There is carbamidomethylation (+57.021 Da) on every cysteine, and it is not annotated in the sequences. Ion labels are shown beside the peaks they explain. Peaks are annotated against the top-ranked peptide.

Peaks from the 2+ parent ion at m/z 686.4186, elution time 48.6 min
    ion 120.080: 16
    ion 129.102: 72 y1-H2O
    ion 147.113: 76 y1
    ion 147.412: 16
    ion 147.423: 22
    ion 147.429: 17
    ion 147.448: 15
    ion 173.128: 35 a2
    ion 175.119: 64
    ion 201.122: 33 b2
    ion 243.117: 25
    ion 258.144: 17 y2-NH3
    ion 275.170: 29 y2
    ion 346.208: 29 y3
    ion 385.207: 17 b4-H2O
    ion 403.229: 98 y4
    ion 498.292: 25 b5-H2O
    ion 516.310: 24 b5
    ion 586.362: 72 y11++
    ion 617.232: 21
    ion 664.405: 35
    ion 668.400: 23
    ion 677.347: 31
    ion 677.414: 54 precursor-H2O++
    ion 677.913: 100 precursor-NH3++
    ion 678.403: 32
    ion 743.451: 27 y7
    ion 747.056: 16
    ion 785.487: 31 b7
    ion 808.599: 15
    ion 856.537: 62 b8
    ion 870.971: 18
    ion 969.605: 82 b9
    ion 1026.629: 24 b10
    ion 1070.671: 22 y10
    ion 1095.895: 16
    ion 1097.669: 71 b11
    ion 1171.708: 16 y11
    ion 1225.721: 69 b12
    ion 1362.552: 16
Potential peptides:
- SLTTLLRALGAQK	near certain, 99%
Modified residues: none; Chemical formula: C60H110N18O18; Monoisotopic mass: 1370.8245 Da; Precursor error: -1.4 ppm; Intensity explained: 73%; Observed mass: 1370.823 Da; Residues the ladder does not order: S1-L2, T4-L5

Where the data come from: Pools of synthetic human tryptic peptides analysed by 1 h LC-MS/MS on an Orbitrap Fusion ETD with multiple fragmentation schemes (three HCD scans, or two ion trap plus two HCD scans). These are HCD spectra. The sample consists of synthetic peptides.